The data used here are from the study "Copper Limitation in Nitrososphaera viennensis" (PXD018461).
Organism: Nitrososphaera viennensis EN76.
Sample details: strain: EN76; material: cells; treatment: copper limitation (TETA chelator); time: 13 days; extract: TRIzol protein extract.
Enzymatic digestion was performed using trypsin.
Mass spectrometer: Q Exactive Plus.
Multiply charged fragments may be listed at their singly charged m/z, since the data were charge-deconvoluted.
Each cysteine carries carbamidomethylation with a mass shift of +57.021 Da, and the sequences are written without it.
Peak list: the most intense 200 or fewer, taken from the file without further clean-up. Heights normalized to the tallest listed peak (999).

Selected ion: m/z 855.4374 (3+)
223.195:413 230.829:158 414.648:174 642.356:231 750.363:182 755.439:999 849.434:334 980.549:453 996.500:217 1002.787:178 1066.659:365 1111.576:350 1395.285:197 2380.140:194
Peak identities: 750.36 is y7; 849.43 is y8; 996.50 is y9; 642.36 is b5; 755.44 is b6; 980.55 is b8
Assignment: (+43.01)-ILSERIPQMTVEQFVQETTGSK
Certainty: 40%
Could also be: anything else [60%]